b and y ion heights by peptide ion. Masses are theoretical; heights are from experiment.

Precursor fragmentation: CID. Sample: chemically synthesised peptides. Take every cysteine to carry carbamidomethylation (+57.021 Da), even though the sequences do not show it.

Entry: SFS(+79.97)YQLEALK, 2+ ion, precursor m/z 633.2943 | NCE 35
• 235.108	430 [b2]
• 260.197	130 [y2]
• 331.234	320 [y3]
• 402.106	120 [b3]
• 432.745	10 [y7^2]
• 460.277	480 [y4]
• 516.244	40 [y8^2]
• 565.169	20 [b4]
• 573.361	549 [y5]
• 589.778	120 [y9^2]
• 693.228	120 [b5]
• 701.419	450 [y6]
• 806.312	110 [b6]
• 864.483	380 [y7]
• 935.355	80 [b7]
• 1006.392	40 [b8]
• 1031.481	999 [y8]
• 1119.476	130 [b9]

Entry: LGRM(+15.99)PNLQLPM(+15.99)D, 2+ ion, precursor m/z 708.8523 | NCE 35
• 281.080	40 [y2]
• 327.214	20 [b3]
• 378.133	779 [y3]
• 474.249	50 [b4]
• 491.217	230 [y4]
• 520.289	10 [b9^2]
• 568.816	30 [b10^2]
• 619.276	40 [y5]
• 642.334	130 [b11^2]
• 652.310	20 [y11^2]
• 685.345	40 [b6]
• 798.429	100 [b7]
• 926.488	270 [b8]
• 943.455	50 [y8]
• 1039.572	999 [b9]

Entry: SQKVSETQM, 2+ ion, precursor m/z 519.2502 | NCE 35
• 150.058	74 [y1]
• 216.098	515 [b2]
• 278.117	231 [y2]
• 330.172	21 [b6^2]
• 344.193	337 [b3]
• 379.165	494 [y3]
• 380.695	210 [b7^2]
• 411.705	21 [y7^2]
• 443.261	589 [b4]
• 444.725	999 [b8^2]
• 475.734	53 [y8^2]
• 508.207	242 [y4]
• 530.293	368 [b5]
• 595.239	389 [y5]
• 659.336	736 [b6]
• 694.308	547 [y6]
• 760.384	452 [b7]
• 822.403	799 [y7]
• 888.442	631 [b8]